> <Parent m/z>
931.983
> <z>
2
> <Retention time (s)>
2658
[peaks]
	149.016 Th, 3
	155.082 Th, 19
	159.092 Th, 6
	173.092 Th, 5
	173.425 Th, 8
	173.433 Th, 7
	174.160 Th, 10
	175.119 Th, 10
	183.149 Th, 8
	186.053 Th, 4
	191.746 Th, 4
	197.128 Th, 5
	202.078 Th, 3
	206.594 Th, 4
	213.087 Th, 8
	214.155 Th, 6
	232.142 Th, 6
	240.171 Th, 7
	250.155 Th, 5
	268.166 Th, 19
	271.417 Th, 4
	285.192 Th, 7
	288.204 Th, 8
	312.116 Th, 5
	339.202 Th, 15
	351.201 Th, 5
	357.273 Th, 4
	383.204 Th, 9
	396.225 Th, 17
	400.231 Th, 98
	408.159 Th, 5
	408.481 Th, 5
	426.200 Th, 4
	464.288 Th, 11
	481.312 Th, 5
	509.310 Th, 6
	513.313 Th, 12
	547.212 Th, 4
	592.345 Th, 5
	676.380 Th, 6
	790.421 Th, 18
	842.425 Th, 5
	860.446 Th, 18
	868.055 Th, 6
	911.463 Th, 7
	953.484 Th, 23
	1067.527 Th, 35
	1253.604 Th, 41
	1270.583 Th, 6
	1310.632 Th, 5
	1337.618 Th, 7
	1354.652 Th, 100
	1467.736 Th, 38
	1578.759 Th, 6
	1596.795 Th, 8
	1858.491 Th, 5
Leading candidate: GPLQITWNYNYIPAGR
Certainty: confident
Modifications: none | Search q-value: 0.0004 | Taxon: Beta vulgaris | Stretches of unproven order: G1-P2, P13-A14
Peak annotations:
155.08	b2
159.09	W immonium
175.12	y1
232.14	y2
240.17	a3
250.16	b3-18
268.17	b3
339.20	int(PLQ)
383.20	y4-17
396.23	b4
400.23	y4
481.31	a5
509.31	b5
513.31	y5
592.35	b6-18
676.38	y6
790.42	y7
953.48	y8
1067.53	y9
1253.60	y10
1337.62	y11-17
1354.65	y11
1467.74	y12
1578.76	y13-17

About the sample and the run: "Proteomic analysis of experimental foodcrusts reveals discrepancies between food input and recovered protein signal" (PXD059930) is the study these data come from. Protease used: trypsin. The measurements used Orbitrap Fusion as the mass spectrometer and HCD for fragmentation.